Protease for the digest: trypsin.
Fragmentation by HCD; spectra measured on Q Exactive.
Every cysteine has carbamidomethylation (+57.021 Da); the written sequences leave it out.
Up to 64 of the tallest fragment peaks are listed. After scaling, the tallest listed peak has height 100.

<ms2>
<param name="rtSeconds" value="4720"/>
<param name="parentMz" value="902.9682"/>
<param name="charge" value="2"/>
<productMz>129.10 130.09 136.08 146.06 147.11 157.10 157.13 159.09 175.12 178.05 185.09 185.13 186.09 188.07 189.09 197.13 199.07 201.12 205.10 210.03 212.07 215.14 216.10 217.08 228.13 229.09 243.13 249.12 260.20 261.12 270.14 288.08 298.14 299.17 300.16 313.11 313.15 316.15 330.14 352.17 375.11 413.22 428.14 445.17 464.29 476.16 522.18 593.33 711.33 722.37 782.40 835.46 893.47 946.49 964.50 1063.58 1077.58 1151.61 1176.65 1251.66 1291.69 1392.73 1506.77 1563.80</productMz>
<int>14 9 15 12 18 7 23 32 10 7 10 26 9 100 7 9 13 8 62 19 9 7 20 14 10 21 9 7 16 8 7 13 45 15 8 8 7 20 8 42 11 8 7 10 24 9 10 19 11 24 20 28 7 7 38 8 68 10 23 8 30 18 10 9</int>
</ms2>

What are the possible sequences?
- IANNTDVLELEEGFLK, 99%

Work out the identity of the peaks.
147.11 -> y(1), 260.20 -> y(2), 464.29 -> y(4), 593.33 -> y(5), 722.37 -> y(6), 835.46 -> y(7), 964.50 -> y(8), 1077.58 -> y(9), 1176.65 -> y(10), 1291.69 -> y(11), 1392.73 -> y(12), 1506.77 -> y(13), 185.13 -> b(2), 299.17 -> b(3), 413.22 -> b(4), 129.10 -> y(1)-18, 130.09 -> y(1)-17, 946.49 -> y(8)-18, 711.33 -> b(7)-17, 157.13 -> a(2), 298.14 -> TDV-18 internal, 316.15 -> TDV internal, 330.14 -> NNT internal, 445.17 -> NNTD internal

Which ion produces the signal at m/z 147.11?
The signal at m/z 147.11 is annotated y(1): the last residue (K), charge 1+.

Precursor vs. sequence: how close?
The error is -2.0 ppm relative to the theoretical m/z of 902.9700.

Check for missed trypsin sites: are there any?
No missed sites.

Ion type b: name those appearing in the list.
b2, b3 and b4.